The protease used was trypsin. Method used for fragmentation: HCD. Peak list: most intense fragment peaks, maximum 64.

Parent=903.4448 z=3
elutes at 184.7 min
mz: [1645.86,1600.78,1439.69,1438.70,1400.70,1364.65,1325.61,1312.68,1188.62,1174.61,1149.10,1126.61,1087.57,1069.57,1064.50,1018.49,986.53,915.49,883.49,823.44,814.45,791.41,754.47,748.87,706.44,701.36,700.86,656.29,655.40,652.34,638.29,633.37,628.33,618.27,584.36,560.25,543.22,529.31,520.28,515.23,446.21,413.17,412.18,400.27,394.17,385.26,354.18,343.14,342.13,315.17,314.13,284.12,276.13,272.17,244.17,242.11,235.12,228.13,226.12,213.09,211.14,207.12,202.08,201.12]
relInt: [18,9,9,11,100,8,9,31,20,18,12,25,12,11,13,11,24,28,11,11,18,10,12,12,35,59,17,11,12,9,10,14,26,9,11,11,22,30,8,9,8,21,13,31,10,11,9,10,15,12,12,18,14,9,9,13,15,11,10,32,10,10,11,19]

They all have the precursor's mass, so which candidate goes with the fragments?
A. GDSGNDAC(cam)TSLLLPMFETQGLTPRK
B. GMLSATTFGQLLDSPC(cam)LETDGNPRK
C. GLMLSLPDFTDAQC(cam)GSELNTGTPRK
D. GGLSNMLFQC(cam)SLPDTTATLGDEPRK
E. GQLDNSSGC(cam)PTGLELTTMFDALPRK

Final answer: D, GGLSNMLFQC(cam)SLPDTTATLGDEPRK.

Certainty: very strong
Annotated peaks: y3 at 400.27, y4 at 529.31, y6 at 701.36, y7 at 814.45, y8 at 915.49, y9 at 986.53, y10 at 1087.57, y11 at 1188.62, y12++ at 652.34, y13 at 1400.70, y13++ at 700.86, y18++ at 1018.49, b3 at 228.13, b4 at 315.17, b6 at 560.25, y10-H2O at 1069.57, b5-NH3 at 412.18, b6-NH3 at 543.22, internal LS at 201.12, internal SN at 202.08, internal LP at 211.14, internal PD at 213.09, internal FQ at 276.13, internal PDT at 314.13, internal DEP at 342.13, internal LSNM at 446.21